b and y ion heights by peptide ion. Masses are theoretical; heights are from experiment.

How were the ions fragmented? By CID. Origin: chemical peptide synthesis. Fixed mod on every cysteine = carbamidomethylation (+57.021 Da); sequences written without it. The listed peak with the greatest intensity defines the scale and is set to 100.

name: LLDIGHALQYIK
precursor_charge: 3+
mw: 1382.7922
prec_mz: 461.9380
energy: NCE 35
MZ: [147.1128, 227.1754, 260.1969, 276.1630, 325.1870, 342.2024, 360.7056, 368.2236, 417.2476, 423.2602, 436.7531, 465.2638, 481.2769, 521.8058, 551.3188, 562.8086, 579.3193, 619.3506, 635.8613, 649.3668, 664.4028, 720.4039, 735.4399, 833.4880, 872.4988, 929.5203, 961.5466, 1124.6099]
relInt: [1, 7, 1, 1, 1, 1, 1, 1, 1, 1, 1, 1, 1, 4, 1, 1, 100, 1, 10, 1, 1, 1, 1, 1, 1, 1, 1, 1]
assignment: ["y1+", "b2+", "y2+", "y4++", "b6++", "b3+", "b7++", "y6++", "b8++", "y3+", "y7++", "y8++", "b9++", "y9++", "y4+", "b10++", "y10++", "b11++", "y11++", "b6+", "y5+", "b7+", "y6+", "b8+", "y7+", "y8+", "b9+", "b10+"]

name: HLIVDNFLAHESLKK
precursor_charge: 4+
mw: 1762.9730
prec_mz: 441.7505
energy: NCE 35
MZ: [130.1021, 138.1075, 147.1128, 159.1128, 202.1270, 232.1550, 238.1656, 247.8133, 251.1503, 271.4923, 275.2078, 289.6685, 309.1870, 346.6899, 358.2098, 364.2343, 371.2163, 387.5452, 388.2918, 396.2242, 406.7349, 420.2242, 434.5665, 459.5701, 463.2769, 463.3027, 467.5893, 475.3239, 476.7662, 497.2648, 505.2840, 512.2847, 536.8111, 539.9631, 542.9786, 578.3297, 580.8142, 593.8326, 604.3665, 645.3355, 651.3461, 688.8515, 692.3726, 700.8802, 741.4254, 745.3936, 757.4223, 812.4625, 839.4410, 952.5251]
relInt: [3, 1, 3, 1, 1, 2, 1, 1, 4, 2, 2, 2, 8, 6, 13, 19, 9, 2, 4, 18, 62, 23, 4, 2, 100, 100, 3, 1, 5, 2, 2, 4, 38, 4, 1, 15, 7, 20, 3, 1, 10, 1, 25, 2, 1, 1, 1, 1, 6, 1]
assignment: ["y3+++", "y2++", "y1+", "y4+++", "y5+++", "b4++", "y4++", "y6+++", "b2+", "y7+++", "y2+", "b5++", "y8+++", "b6++", "y9+++", "b3+", "y6++", "b10+++", "y3+", "y10+++", "y7++", "b7++", "y11+++", "b12+++", "y8++", "b4+", "y12+++", "y4+", "b8++", "b13+++", "y13+++", "b9++", "y9++", "b14+++", "y14+++", "b5+", "b10++", "y10++", "y5+", "b11++", "y11++", "b12++", "b6+", "y12++", "y6+", "b13++", "y13++", "y7+", "b7+", "b8+"]

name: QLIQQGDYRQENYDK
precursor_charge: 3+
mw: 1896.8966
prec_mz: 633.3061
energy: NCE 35
MZ: [213.1052, 242.1499, 262.1397, 270.1266, 334.6479, 355.2340, 398.6772, 425.2031, 476.7278, 483.2926, 539.2460, 551.7856, 558.2595, 611.3511, 615.7729, 615.8149, 644.2836, 668.2886, 668.3726, 680.3362, 708.3129, 737.3577, 772.3422, 783.3995, 796.3472, 818.8893, 828.8843, 876.4028, 885.4263, 952.4483, 1102.5640, 1115.5116, 1230.5386, 1230.6226, 1287.5601, 1415.6187, 1636.7714]
relInt: [1, 4, 1, 1, 1, 2, 1, 1, 2, 1, 2, 1, 100, 2, 9, 9, 27, 1, 1, 1, 32, 1, 31, 3, 1, 1, 27, 3, 1, 1, 1, 1, 1, 1, 1, 1, 1]
assignment: ["y3++", "b2+", "y2+", "y4++", "y5++", "b3+", "y6++", "y3+", "y7++", "b4+", "y4+", "b9++", "y8++", "b5+", "y9++", "b10++", "y10++", "y5+", "b6+", "b11++", "y11++", "b12++", "y12++", "b7+", "y6+", "b13++", "y13++", "b14++", "y14++", "y7+", "b9+", "y8+", "y9+", "b10+", "y10+", "y11+", "b13+"]

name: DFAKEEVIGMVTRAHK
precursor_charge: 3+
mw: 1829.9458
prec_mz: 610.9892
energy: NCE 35
MZ: [178.1080, 256.1586, 263.1026, 284.1717, 296.1423, 334.1397, 355.2088, 356.2166, 410.1978, 421.7369, 450.2476, 462.2347, 466.7398, 495.2505, 506.7897, 511.3099, 556.3239, 560.7708, 591.2773, 612.3576, 620.8452, 660.8289, 685.3665, 711.4260, 720.3199, 738.8794, 749.4139, 774.3979, 784.9325, 819.3883, 842.9274, 858.4667, 899.4880, 932.4724, 989.4938, 1012.5720, 1111.6405, 1120.5343, 1219.6028, 1240.6831, 1320.6504, 1369.7256, 1476.7516, 1547.7887]
relInt: [1, 1, 10, 2, 1, 5, 3, 4, 1, 2, 9, 4, 4, 4, 8, 5, 10, 13, 12, 2, 6, 4, 45, 19, 12, 9, 36, 13, 50, 16, 100, 3, 13, 8, 10, 2, 1, 5, 1, 1, 1, 1, 1, 1]
assignment: ["y3++", "y4++", "b2+", "y2+", "b5++", "b3+", "y3+", "y6++", "b7++", "y7++", "y8++", "b4+", "b8++", "b9++", "y9++", "y4+", "y10++", "b10++", "b5+", "y5+", "y11++", "b12++", "y12++", "y6+", "b6+", "b13++", "y13++", "b14++", "y14++", "b7+", "b15++", "y15++", "y8+", "b8+", "b9+", "y9+", "y10+", "b10+", "b11+", "y11+", "b12+", "y12+", "b13+", "b14+"]

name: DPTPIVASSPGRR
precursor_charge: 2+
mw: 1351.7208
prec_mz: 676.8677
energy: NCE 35
MZ: [213.0870, 314.1347, 330.1828, 331.2201, 365.7014, 388.2415, 411.1874, 415.2356, 471.7776, 485.2943, 524.2715, 570.8278, 572.3263, 619.3542, 623.3399, 659.3583, 694.3770, 730.3954, 781.4091, 829.4639, 868.4411, 942.5479, 965.4938, 1022.5153, 1039.6007, 1140.6484, 1178.6165, 1237.7012]
relInt: [1, 1, 1, 1, 1, 1, 1, 1, 1, 1, 1, 2, 1, 100, 1, 4, 1, 1, 1, 1, 1, 1, 1, 1, 1, 1, 1, 1]
assignment: ["b2+", "b3+", "y6++", "y2+", "y7++", "y3+", "b4+", "y8++", "y9++", "y4+", "b5+", "y11++", "y5+", "y12++", "b6+", "y6+", "b7+", "y7+", "b8+", "y8+", "b9+", "y9+", "b10+", "b11+", "y10+", "y11+", "b12+", "y12+"]

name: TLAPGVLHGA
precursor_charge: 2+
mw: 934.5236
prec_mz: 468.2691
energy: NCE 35
MZ: [147.0764, 215.1390, 277.1583, 284.1353, 286.1761, 325.6847, 361.2032, 383.2289, 395.2345, 397.2194, 417.7452, 423.7452, 440.2504, 496.2878, 539.3188, 553.3093, 650.3621, 652.4028, 721.3992, 789.4617, 834.4832, 846.4832]
relInt: [6, 51, 1, 2, 48, 19, 45, 2, 4, 5, 2, 29, 3, 1, 4, 3, 100, 2, 65, 15, 1, 4]
assignment: ["y2+", "b2+", "y6++", "y3+", "b3+", "y7++", "y8++", "b4+", "b8++", "y4+", "y9++", "b9++", "b5+", "y5+", "b6+", "y6+", "y7+", "b7+", "y8+", "b8+", "y9+", "b9+"]

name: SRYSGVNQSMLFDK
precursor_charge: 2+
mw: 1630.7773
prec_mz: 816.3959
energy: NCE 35
MZ: [244.1404, 262.1397, 382.6879, 407.2037, 409.2082, 446.7172, 490.2332, 491.7368, 494.2358, 522.2922, 541.2710, 551.2573, 555.7535, 612.2955, 613.2977, 650.3256, 653.3327, 685.8297, 694.8294, 740.3647, 743.3432, 764.3686, 772.8799, 868.4233, 892.4272, 979.4592, 982.4662, 1081.5347, 1110.4996, 1138.5562, 1223.5837, 1225.5881, 1370.6521, 1388.6515, 1485.6791]
relInt: [5, 15, 1, 4, 44, 3, 4, 4, 8, 35, 2, 7, 7, 11, 3, 38, 22, 7, 6, 35, 11, 29, 11, 7, 37, 30, 32, 4, 91, 13, 100, 14, 66, 20, 74]
assignment: ["b2+", "y2+", "b7++", "b3+", "y3+", "b8++", "b9++", "y8++", "b4+", "y4+", "y9++", "b5+", "b10++", "b11++", "y11++", "b6+", "y5+", "b12++", "y12++", "y6+", "b13++", "b7+", "y13++", "y7+", "b8+", "b9+", "y8+", "y9+", "b10+", "y10+", "b11+", "y11+", "b12+", "y12+", "b13+"]

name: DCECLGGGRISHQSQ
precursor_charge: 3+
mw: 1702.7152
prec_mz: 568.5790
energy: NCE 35
MZ: [234.1084, 250.1166, 276.0649, 350.1747, 362.1670, 405.1075, 428.2252, 456.7359, 485.2467, 499.2259, 503.1975, 513.7574, 559.7395, 570.2994, 586.2579, 650.3148, 671.7850, 678.2222, 699.3420, 714.8361, 735.8143, 779.3303, 792.2651, 794.8514, 855.4431, 912.4646, 969.4861, 1005.3877, 1026.5076, 1118.4717, 1139.5916, 1205.5038, 1342.5626, 1428.6648]
relInt: [7, 1, 17, 1, 2, 6, 1, 7, 12, 2, 5, 73, 23, 1, 3, 54, 8, 7, 4, 100, 8, 19, 1, 1, 1, 1, 1, 1, 1, 1, 1, 1, 1, 1]
assignment: ["y2+", "y4++", "b2+", "y6++", "y3+", "b3+", "y7++", "y8++", "y9++", "y4+", "b9++", "y10++", "b10++", "y11++", "y5+", "y12++", "b12++", "b5+", "y6+", "y13++", "b13++", "b14++", "b7+", "y14++", "y7+", "y8+", "y9+", "b9+", "y10+", "b10+", "y11+", "b11+", "b12+", "y13+"]

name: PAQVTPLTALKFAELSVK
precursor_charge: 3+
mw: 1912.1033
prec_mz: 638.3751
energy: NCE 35
MZ: [246.1812, 297.1557, 333.2133, 396.2242, 397.2263, 446.2973, 461.2738, 497.2718, 517.8159, 553.3344, 560.8398, 575.3399, 594.3246, 603.8583, 646.3770, 660.4003, 669.8926, 707.4086, 708.9267, 759.4505, 790.9560, 793.4454, 808.9847, 834.4720, 873.0140, 879.4935, 884.0062, 908.5326, 921.5404, 992.5775, 1034.6245, 1105.6616, 1120.6725, 1206.7092, 1319.7933, 1338.7780, 1416.8461, 1517.8938, 1616.9622]
relInt: [1, 19, 2, 8, 2, 9, 3, 6, 2, 2, 1, 3, 1, 3, 4, 2, 1, 1, 41, 66, 2, 23, 78, 1, 100, 4, 1, 48, 8, 5, 2, 2, 1, 1, 1, 1, 2, 1, 1]
assignment: ["y2+", "b3+", "y3+", "b4+", "y7++", "y4+", "y8++", "b5+", "y9++", "y10++", "b11++", "y5+", "b6+", "y11++", "y6+", "y12++", "b13++", "b7+", "y13++", "y14++", "b15++", "y7+", "y15++", "b16++", "y16++", "b9+", "b17++", "y17++", "y8+", "b10+", "y9+", "y10+", "b11+", "y11+", "y12+", "b13+", "y13+", "y14+", "y15+"]

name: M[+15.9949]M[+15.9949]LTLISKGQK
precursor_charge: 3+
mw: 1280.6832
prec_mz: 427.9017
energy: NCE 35
MZ: [138.0893, 147.1128, 230.6475, 274.1635, 275.1714, 295.0781, 330.7056, 332.1928, 387.2476, 408.1621, 437.7715, 460.2878, 494.3135, 504.2668, 509.2098, 547.3198, 567.8312, 568.2961, 622.2939, 660.4039, 735.3779, 773.4880, 822.4100, 874.5356, 987.6197]
relInt: [1, 5, 1, 11, 2, 13, 13, 14, 10, 9, 81, 5, 100, 3, 8, 34, 23, 23, 16, 10, 6, 2, 1, 1, 1]
assignment: ["y2++", "y1+", "y4++", "y5++", "y2+", "b2+", "y6++", "y3+", "y7++", "b3+", "y8++", "y4+", "y9++", "b9++", "b4+", "y5+", "y10++", "b10++", "b5+", "y6+", "b6+", "y7+", "b7+", "y8+", "y9+"]

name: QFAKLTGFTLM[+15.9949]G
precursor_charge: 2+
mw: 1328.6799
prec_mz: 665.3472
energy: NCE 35
MZ: [223.0747, 276.1343, 336.1588, 345.2027, 347.1714, 437.2065, 447.2476, 475.2664, 492.2652, 497.7715, 527.7837, 554.3135, 584.2748, 588.3504, 601.3179, 627.8312, 641.2963, 689.3981, 742.3440, 746.4196, 855.4280, 893.4880, 983.5230, 994.5356, 1054.5602, 1107.6198, 1201.6285]
relInt: [67, 9, 30, 1, 10, 100, 1, 8, 3, 4, 4, 20, 25, 21, 8, 76, 69, 39, 47, 10, 17, 77, 16, 21, 34, 55, 2]
assignment: ["y2+", "b2+", "y3+", "b6++", "b3+", "y4+", "b8++", "b4+", "y9++", "b9++", "y10++", "b10++", "y5+", "b5+", "y11++", "b11++", "y6+", "b6+", "y7+", "b7+", "y8+", "b8+", "y9+", "b9+", "y10+", "b10+", "y11+"]

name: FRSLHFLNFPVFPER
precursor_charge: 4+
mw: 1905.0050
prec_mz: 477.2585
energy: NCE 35
MZ: [152.5844, 152.5920, 175.1190, 196.1080, 201.1108, 252.6501, 263.4783, 274.6450, 304.1616, 304.1768, 321.1795, 324.1792, 372.7056, 388.2101, 391.2088, 394.7137, 401.2143, 446.2398, 468.2471, 503.2613, 504.2929, 505.9417, 508.2773, 548.2827, 581.8115, 586.9861, 630.3378, 633.3375, 641.3518, 647.3511, 679.8720, 744.4039, 753.4062, 788.4202, 866.4539, 901.5043, 1015.5472, 1162.6156]
relInt: [1, 1, 1, 1, 7, 1, 1, 23, 2, 2, 1, 1, 9, 1, 1, 1, 53, 1, 2, 20, 1, 1, 2, 57, 75, 1, 2, 1, 1, 5, 100, 1, 10, 1, 1, 1, 1, 1]
assignment: ["y2++", "b2++", "y1+", "b3++", "y3++", "b4++", "b6+++", "y4++", "y2+", "b2+", "b5++", "y5++", "y6++", "b9+++", "b3+", "b6++", "y3+", "y7++", "y11+++", "y8++", "b4+", "y12+++", "b8++", "y4+", "b9++", "y14+++", "b10++", "y10++", "b5+", "y5+", "b11++", "y6+", "b12++", "b6+", "b14++", "b7+", "b8+", "b9+"]

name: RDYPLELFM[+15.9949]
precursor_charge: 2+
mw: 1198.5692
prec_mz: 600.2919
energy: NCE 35
MZ: [272.1353, 313.1216, 323.1714, 387.6927, 426.2057, 435.1987, 444.2347, 517.7689, 532.2514, 555.2483, 645.3355, 668.3324, 765.3851, 774.3781, 887.4622, 928.4485, 1034.5305, 1043.4755]
relInt: [2, 64, 1, 1, 37, 20, 9, 15, 1, 12, 18, 1, 19, 62, 100, 1, 71, 1]
assignment: ["b2+", "y2+", "b5++", "b6++", "y3+", "b3+", "b7++", "b8++", "b4+", "y4+", "b5+", "y5+", "y6+", "b6+", "b7+", "y7+", "b8+", "y8+"]